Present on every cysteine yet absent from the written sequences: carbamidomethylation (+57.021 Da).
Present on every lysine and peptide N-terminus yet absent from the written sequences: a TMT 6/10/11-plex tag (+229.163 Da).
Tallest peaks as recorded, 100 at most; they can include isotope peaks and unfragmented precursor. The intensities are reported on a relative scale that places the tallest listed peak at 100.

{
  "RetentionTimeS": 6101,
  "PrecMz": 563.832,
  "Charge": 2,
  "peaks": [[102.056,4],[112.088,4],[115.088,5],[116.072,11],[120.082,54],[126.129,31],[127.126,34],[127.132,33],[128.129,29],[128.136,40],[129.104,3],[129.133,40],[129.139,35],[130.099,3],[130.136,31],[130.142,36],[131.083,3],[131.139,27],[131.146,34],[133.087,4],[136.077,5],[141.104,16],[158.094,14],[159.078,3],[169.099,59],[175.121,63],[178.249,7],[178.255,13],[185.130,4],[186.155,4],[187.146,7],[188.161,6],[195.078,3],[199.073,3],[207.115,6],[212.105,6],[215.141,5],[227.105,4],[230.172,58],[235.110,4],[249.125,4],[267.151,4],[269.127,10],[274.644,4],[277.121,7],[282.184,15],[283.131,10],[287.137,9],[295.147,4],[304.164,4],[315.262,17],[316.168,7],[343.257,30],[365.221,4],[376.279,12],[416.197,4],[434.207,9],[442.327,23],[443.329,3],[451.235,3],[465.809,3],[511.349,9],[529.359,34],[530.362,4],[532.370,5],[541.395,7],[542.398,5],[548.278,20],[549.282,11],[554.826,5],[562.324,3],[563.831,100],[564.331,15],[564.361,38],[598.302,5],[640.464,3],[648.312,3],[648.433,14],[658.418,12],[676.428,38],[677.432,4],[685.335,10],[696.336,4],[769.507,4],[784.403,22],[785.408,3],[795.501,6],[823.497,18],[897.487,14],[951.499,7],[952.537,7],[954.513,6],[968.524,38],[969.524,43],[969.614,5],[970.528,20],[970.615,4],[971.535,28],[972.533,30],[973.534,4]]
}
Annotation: y1 +R 175.121, y2 +E 304.164, y3 +F 451.235, y4 +F 598.302, y5 +S 685.335, y6 +V 784.403, b1 +L 343.257, b2 +V 442.327, b3 +S 529.359, b4 +F 676.428, b5 +F 823.497, b6 +E 952.537, y1-NH3 158.094, y2-NH3 287.137, y3-NH3 434.207, b3-H2O 511.349, b4-H2O 658.418, a1 315.262, a4 648.433, a5 795.501, precursor-H2O++ 554.826, precursor++ 563.831, imm(E) 102.056, imm(R-NH3) 112.088, imm(F) 120.082, tag ion 230.172, reporter 126.129, reporter 127.126, reporter 127.132, reporter 128.129, reporter 128.136, reporter 129.133, reporter 129.139, reporter 130.136, reporter 130.142, reporter 131.139, reporter 131.146, b2 iso1 443.329, b3 iso1 530.362, precursor++ iso1 564.331, b4 iso1 677.432, y6 iso1 785.408
Proposed peptide: LVSFFER [0.99]
Mods: only the fixed ones | Intensity explained: 63% | Backbone bonds with an ion: 6 of 6 | Observed mass: 1125.649 Da | Residues the ladder does not order: none

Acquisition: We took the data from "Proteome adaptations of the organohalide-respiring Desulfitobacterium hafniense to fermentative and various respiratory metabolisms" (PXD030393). Taxonomy: Desulfitobacterium hafniense DCB-2. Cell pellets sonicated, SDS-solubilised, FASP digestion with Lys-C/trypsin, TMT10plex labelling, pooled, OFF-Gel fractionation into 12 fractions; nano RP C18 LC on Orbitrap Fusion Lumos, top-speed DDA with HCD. Recorded for this sample: strain: DCB-2; material: cells; extract: OFF-Gel peptide fraction; fraction: 06. The proteins underwent trypsin digestion. Acquired on Orbitrap Fusion Lumos with HCD.